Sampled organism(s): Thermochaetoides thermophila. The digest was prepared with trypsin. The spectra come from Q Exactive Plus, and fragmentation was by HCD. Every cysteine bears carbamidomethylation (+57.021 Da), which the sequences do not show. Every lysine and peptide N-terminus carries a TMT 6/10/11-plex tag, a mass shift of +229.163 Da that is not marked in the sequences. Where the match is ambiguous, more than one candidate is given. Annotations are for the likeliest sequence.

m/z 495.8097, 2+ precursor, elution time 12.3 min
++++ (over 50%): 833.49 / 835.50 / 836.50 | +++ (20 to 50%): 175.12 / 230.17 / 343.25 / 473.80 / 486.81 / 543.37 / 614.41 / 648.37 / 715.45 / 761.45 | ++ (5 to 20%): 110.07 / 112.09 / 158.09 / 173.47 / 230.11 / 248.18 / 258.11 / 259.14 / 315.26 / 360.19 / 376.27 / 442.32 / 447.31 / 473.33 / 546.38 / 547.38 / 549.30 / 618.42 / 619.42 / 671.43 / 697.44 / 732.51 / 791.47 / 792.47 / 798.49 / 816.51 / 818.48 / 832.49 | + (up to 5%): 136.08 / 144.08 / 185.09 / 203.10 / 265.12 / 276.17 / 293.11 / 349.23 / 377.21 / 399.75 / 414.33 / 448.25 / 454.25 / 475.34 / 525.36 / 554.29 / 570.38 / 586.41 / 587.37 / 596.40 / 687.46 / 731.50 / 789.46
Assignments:
* 175.12 = y1
* 230.17 = whole tag
* 648.37 = y6
* 614.41 = b4
* 715.45 = b5
* 343.25 = b1
* 543.37 = b3
* 486.81 = precursor-H2O^2
* 442.32 = b2
* 549.30 = y5
* 259.14 = y2-NH3
* 315.26 = a1
* 697.44 = b5-H2O
* 158.09 = y1-NH3
* 816.51 = b6
* 798.49 = b6-H2O
* 360.19 = y3-NH3
* 112.09 = imm. R-NH3
* 687.46 = a5
* 276.17 = y2
* 596.40 = b4-H2O
* 448.25 = y4
* 525.36 = b3-H2O
* 586.41 = a4
* 414.33 = a2
* 377.21 = y3
Matches:
#1 LVTATTR - almost certain, 99%
Theoretical neutral mass: 989.6072 Da
Precursor mass error: -2.4 ppm
Explained intensity: 46%
Bond coverage: 6 of 6
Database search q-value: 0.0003
Taxon: Chaetomium thermophilum
Observed mass: 989.605 Da
Order taken from the database: none